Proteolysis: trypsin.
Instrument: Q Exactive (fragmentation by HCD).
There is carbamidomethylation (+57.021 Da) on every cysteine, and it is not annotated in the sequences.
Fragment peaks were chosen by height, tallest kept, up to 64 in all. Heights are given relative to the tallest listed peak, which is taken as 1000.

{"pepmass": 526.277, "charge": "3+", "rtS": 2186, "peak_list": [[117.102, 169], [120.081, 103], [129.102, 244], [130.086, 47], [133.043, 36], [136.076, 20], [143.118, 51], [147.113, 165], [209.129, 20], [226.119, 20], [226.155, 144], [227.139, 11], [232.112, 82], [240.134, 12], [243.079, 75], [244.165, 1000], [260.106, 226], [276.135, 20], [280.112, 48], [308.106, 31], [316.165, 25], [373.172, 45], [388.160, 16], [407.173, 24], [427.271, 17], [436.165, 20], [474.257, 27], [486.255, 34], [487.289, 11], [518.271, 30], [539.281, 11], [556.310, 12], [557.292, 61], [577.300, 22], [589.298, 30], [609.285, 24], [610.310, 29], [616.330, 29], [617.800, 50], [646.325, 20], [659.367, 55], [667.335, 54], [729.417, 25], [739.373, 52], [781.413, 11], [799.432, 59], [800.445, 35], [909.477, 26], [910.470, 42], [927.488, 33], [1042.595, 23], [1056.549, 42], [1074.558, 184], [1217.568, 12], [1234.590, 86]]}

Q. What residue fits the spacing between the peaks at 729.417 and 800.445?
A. The match is alanine (A): gap 71.028, residue mass 71.037.

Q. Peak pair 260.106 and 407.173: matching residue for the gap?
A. Between the peaks lies a gap of 147.067, matching phenylalanine (F), for which the residue mass is 147.068.

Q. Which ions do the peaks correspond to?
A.
147.113 y1 +K
244.165 y2 +P
487.289 y4 +KD
616.330 y5 +E
729.417 y6 +L
800.445 y7 +A
1042.595 y8 +K[GG]
659.367 y10^2+ +FQ
739.373 y11^2+ +C
260.106 b2 +VC
407.173 b3 +F
667.335 b10^2+
129.102 y1-18
130.086 y1-17
226.155 y2-18
227.139 y2-17
232.112 a2
276.135 int. FQ
280.112 int. CF-28
308.106 int. CF
373.172 int. EKD
436.165 int. CFQ
486.255 int. LEKD
518.271 int. FQK[GG]
556.310 int. K[GG]ALE
120.081 imm F
133.043 imm C(cam)

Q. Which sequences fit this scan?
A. VCFQK[GG]ALEKDPK 99%

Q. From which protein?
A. Interferon-induced protein with tetratricopeptide repeats 2 (Ifit2, Q64112), residues 159 to 170.